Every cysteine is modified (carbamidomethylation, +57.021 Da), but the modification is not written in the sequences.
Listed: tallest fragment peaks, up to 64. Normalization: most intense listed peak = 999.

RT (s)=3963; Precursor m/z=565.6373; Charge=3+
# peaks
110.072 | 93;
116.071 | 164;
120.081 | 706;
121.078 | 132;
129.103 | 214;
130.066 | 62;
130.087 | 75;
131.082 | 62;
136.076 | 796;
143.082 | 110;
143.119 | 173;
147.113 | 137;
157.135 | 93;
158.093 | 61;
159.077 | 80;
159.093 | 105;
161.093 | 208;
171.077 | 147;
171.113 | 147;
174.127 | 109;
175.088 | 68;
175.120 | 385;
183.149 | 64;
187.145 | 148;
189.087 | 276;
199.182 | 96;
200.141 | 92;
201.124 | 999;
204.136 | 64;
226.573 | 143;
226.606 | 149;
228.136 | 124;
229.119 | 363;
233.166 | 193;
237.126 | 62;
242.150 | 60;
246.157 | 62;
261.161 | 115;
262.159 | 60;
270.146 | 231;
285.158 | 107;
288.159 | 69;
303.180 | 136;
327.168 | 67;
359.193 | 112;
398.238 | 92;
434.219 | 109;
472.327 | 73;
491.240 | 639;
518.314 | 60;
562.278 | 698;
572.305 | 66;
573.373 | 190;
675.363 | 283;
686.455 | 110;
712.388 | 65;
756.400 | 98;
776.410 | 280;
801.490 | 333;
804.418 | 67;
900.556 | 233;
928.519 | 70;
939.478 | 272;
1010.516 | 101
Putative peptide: STVAVNLAYTLAGMGAR (high)
Modifications: none | Theoretical neutral mass: 1693.8821 Da | Precursor mass error: +4.7 ppm | Matched intensity: 57% | Bond coverage: 14 of 16 | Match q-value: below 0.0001 | Species: Arabidopsis thaliana
Peak assignments:
m/z 175.120: y1
m/z 246.157: y2
m/z 303.180: y3
m/z 434.219: y4
m/z 491.240: y5
m/z 562.278: y6
m/z 675.363: y7
m/z 776.410: y8
m/z 939.478: y9
m/z 1010.516: y10
m/z 189.087: b2
m/z 288.159: b3
m/z 359.193: b4
m/z 572.305: b6
m/z 158.093: y1-NH3
m/z 171.077: b2-H2O
m/z 270.146: b3-H2O
m/z 161.093: a2
m/z 143.119: VA-CO internal
m/z 171.113: VA internal
m/z 200.141: NL-CO internal
m/z 201.124: TV internal
m/z 228.136: NL internal
m/z 242.150: LAG internal
m/z 285.158: AVN internal
m/z 398.238: AVNL internal
m/z 136.076: Imm-Y
Probably mixed in: DIVDITLIAR [z=2] - b2 229.119, y4 472.327, y5 573.373, y6 686.455, y7 801.490, y8 900.556

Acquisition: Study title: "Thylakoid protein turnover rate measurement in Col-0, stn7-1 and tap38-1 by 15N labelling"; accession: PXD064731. Derived from Arabidopsis thaliana. The study asks how state transitions affect thylakoid protein turnover in Arabidopsis. In vivo 15N labelling was used to measure turnover rates in wild type Col-0 and in stn7-1 and tap38-1 knockout mutants, which are locked in State I and State II respectively. Only two wild-type runs, at labelling time points T0 and T1, are present here. Sample details: strain: Col-0; genotype: wild type; treatment: 15N metabolic labelling. Proteolysis: trypsin. Mass spectrometer Orbitrap Exploris 240, fragmentation HCD.